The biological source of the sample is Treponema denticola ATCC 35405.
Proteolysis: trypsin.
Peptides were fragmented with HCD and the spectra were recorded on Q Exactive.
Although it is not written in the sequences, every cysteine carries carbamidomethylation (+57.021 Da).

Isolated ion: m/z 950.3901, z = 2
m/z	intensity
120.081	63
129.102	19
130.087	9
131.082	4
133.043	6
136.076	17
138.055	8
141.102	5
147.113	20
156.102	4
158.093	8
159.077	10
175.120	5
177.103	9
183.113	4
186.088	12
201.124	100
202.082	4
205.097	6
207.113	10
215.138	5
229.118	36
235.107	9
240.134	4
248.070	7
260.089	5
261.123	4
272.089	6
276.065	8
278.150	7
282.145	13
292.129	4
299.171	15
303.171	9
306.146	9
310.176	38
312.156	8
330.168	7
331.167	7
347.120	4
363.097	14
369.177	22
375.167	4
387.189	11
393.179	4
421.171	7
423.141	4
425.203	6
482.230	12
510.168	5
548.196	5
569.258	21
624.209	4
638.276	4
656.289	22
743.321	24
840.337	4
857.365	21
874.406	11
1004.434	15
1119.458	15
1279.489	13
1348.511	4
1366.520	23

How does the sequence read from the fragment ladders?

Neutral precursor mass: 1898.766 Da, from m/z 950.3901 at charge 2+.

y series | from C-terminus | start H2O + H+ (19.018):
y1 147.113: +128.095 = K
y2 310.176: +163.063 = Y
y3 425.203: +115.027 = D
y4 482.230: +57.027 = G
y5 569.258: +87.028 = S
y6 656.289: +87.031 = S
y7 743.321: +87.032 = S
y8 857.365: +114.044 = N
y9 1004.434: +147.069 = F
y10 1119.458: +115.024 = D
y11 1279.489: +160.031 = C(+57.02)
y12 1366.520: +87.031 = S
Step from the last y ion to MH+: 533.25 = a gap of unknown composition

b series from the N-terminal end, starting value H+ (1.007):
b2 229.118: +228.111 = a gap, perhaps D + L/I, or E + V, or M + P
b3 330.168: +101.050 = T
b4 387.189: +57.021 = G

The complement of y 1366.520 lies 147.07 from b 387.189: F

So far the sequence reads <gap 228.111>TGFSCDFNSSSGDYK, with masses in place of the unread parts.

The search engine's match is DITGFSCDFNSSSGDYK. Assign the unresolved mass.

228.111: DI, 228.111 by calculation
Total: 1898.763 Da calculated, 1898.766 Da from the precursor.

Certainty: 0.99
Fragment assignments: 147.113 [y1], 310.176 [y2], 425.203 [y3], 482.230 [y4], 569.258 [y5], 656.289 [y6], 743.321 [y7], 857.365 [y8], 1004.434 [y9], 1119.458 [y10], 1279.489 [y11], 1366.520 [y12], 229.118 [b2], 330.168 [b3], 387.189 [b4], 129.102 [y1-H2O], 130.087 [y1-NH3], 638.276 [y6-H2O], 840.337 [y8-NH3], 1348.511 [y12-H2O], 312.156 [b3-H2O], 369.177 [b4-H2O], 201.124 [a2], 131.082 [int(TG-CO)], 159.077 [int(TG)], 177.103 [int(GF-CO)], 202.082 [int(NS)], 205.097 [int(GF)], 207.113 [int(FS-CO)], 215.138 [int(IT)], 235.107 [int(FS)], 248.070 [int(SC)], 260.089 [int(SGD)], 276.065 [int(CD)], 292.129 [int(GFS)], 306.146 [int(TGF)], 347.120 [int(SSGD)], 363.097 [int(SCD)], 393.179 [int(TGFS)], 510.168 [int(FSCD)], 120.081 [Imm-F], 133.043 [Imm-C(cam)], 136.076 [Imm-Y]